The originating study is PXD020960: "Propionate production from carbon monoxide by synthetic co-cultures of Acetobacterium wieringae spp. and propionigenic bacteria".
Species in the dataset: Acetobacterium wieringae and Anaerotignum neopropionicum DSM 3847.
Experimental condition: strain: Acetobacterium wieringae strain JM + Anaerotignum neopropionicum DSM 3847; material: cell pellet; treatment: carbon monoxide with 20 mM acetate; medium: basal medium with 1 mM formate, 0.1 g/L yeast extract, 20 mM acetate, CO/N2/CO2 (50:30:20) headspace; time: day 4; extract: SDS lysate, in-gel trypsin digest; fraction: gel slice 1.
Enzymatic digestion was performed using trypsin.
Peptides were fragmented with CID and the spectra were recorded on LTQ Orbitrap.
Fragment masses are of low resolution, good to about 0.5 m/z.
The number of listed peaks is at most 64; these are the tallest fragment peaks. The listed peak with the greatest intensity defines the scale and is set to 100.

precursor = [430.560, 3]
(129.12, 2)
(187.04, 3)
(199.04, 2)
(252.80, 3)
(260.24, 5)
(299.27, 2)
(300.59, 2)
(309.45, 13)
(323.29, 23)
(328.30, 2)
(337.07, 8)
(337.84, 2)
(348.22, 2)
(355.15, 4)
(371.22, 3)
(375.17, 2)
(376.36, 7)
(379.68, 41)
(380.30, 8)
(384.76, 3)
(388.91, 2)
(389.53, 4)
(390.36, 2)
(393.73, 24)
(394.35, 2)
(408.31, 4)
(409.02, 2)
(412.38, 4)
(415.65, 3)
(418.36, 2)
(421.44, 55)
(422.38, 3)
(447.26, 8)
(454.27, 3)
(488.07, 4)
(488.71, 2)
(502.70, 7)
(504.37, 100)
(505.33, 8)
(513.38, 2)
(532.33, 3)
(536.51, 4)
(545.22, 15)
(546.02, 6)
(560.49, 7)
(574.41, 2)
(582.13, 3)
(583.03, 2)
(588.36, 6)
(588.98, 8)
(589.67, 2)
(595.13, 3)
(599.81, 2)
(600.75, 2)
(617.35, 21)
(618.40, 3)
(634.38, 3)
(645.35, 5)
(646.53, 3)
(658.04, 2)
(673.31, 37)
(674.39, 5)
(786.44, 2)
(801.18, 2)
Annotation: {"299.27": "b3", "309.45": "y6 2+", "337.07": "b6 2+", "376.36": "y3", "393.73": "b7 2+", "447.26": "y4", "504.37": "y5", "505.33": "y5 M+1", "560.49": "y10 2+", "588.98": "y11 2+", "617.35": "y6", "618.40": "y6 M+1", "673.31": "b6", "674.39": "b6 M+1", "786.44": "b7"}
Leading candidate: IGKDC[Carbamidomethyl]VIGANSR [99%]
Molecular formula: C52H92N18O18S
Cleavages seen: 7 of 11
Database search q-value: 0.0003
From protein: Bifunctional protein GlmU (glmU, A0A5D0WJR2)
Taxon: Acetobacterium wieringae
Neutral mass: 1288.658 Da
Residues the ladder does not order: D4-V6, N10-R12